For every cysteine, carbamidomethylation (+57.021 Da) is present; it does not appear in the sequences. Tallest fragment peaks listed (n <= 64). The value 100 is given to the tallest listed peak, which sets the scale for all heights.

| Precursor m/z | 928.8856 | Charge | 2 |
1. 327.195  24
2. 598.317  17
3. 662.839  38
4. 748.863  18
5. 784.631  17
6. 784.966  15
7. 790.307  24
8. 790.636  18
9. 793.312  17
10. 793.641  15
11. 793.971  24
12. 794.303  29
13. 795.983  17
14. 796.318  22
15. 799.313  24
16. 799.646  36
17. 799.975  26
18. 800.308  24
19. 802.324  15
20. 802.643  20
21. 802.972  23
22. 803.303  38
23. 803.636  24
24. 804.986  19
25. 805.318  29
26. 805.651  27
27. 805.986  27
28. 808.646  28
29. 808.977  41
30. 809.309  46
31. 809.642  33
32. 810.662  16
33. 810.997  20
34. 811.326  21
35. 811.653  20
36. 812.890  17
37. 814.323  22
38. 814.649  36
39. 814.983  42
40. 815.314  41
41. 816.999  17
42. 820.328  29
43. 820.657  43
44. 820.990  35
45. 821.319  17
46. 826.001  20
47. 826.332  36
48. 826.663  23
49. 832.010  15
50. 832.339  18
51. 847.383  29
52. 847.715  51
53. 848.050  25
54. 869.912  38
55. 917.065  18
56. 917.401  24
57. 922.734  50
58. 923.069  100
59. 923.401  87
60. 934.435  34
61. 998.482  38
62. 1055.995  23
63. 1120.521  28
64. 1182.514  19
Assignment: DGQTDSAAEESSSQETSK
Confidence: 60%
Observed mass: 1855.757 Da
Peak assignments: 1182.514: y11

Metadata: Sample origin: Mus musculus. Sample details: strain: Min6; material: pancreatic beta cell line cells; treatment: anti-Flag pull-down; extract: Flag immunoprecipitation eluate. Cleaved with trypsin. The peptide ions were fragmented by HCD; the mass spectrometer was Orbitrap Fusion Lumos.